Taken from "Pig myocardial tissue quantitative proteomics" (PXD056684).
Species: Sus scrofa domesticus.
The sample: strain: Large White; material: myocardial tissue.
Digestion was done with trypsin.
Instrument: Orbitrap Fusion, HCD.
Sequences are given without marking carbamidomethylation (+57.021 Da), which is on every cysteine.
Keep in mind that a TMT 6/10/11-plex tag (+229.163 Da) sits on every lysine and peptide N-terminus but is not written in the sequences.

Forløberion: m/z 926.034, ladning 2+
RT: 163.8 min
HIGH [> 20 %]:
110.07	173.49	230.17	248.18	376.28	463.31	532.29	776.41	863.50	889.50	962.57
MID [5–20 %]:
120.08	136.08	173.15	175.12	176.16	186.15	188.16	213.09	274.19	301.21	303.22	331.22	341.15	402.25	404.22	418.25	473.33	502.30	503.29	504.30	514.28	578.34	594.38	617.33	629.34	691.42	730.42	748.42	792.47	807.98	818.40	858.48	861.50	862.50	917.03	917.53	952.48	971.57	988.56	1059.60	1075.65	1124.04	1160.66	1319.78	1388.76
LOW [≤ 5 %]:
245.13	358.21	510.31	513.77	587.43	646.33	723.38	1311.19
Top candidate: TSNPFLVATLDSK (confidence 99%)
Elemental formula: C78[13C]8H141N17[15N]2O25
Bond coverage: 12 of 12
Protein: Reticulon (RTN4, A0A8D1UIZ3)
Taxon: Sus scrofa
Precursor neutral mass: 1850.053 Da
What each peak is: 376.28 = y1, 463.31 = y2, 578.34 = y3, 691.42 = y4, 792.47 = y5, 863.50 = y6, 962.57 = y7, 1075.65 = y8, 1319.78 = y10, 331.22 = b1, 418.25 = b2, 532.29 = b3, 629.34 = b4, 776.41 = b5, 889.50 = b6, 988.56 = b7, 1059.60 = b8, 1160.66 = b9, 1388.76 = b11, 514.28 = b3-H2O, 303.22 = a1, 504.30 = a3, 748.42 = a5, 861.50 = a6, 917.03 = prec-H2O^2+, 917.53 = prec-NH3^2+, 245.13 = internal PF, 358.21 = internal PFL, 120.08 = Imm-F, 230.17 = whole tag